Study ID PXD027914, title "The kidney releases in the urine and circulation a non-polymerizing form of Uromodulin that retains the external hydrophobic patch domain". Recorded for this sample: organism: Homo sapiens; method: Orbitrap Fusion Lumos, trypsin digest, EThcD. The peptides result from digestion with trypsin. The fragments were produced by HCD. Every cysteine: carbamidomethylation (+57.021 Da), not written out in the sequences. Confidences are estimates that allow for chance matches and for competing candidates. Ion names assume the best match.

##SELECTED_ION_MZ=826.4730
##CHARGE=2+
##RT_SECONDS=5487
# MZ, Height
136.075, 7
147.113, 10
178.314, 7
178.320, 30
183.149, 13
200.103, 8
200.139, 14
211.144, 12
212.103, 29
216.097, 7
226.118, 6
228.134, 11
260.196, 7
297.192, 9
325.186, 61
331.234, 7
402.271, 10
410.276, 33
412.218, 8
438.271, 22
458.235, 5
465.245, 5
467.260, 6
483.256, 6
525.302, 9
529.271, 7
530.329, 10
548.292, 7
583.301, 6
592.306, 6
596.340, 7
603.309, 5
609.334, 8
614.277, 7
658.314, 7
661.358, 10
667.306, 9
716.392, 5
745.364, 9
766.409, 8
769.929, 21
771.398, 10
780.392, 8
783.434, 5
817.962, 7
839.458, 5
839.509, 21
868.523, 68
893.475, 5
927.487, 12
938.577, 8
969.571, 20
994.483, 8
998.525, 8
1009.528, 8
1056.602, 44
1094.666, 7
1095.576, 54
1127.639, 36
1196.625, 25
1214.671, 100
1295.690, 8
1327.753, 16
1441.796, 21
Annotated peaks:
147.11	y1 +K
260.20	y2 +I
331.23	y3 +A
402.27	y4 +A
530.33	y5 +Q
868.52	y8 +PQL
969.57	y9 +T
1056.60	y10 +S
1127.64	y11 +A
1214.67	y12 +S
1327.75	y13 +I
1441.80	y14 +N
769.93	y15++ +P
211.14	b2 +LP
325.19	b3 +N
438.27	b4 +I
525.30	b5 +S
596.34	b6 +A
1009.53	b10
766.41	b8-H2O
183.15	a2
297.19	a3
410.28	a4
817.96	precursor-NH3++
200.10	internal-QA
212.10	internal-PN
226.12	internal-PQ
412.22	internal-PNIS
467.26	internal-PQLQ
483.26	internal-PNISA
609.33	internal-PQLQAA
Match: LPNISASTPQLQAAIK, 99%
Mods: none; Monoisotopic mass: 1650.9305 Da; Explained intensity: 64%; Cleavages seen: 14 of 15; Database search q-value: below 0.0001; Neutral mass: 1650.931 Da
Likely co-fragmented peptide: QVVQSLQSQNAVTPAGVIEAGPER (3+), giving b2 228.13, y4 458.24, y5 529.27, y6 658.31, y7 771.40, b7 783.43, y9 927.49, b9 998.53, y11 1095.58, y12 1196.63, y13 1295.69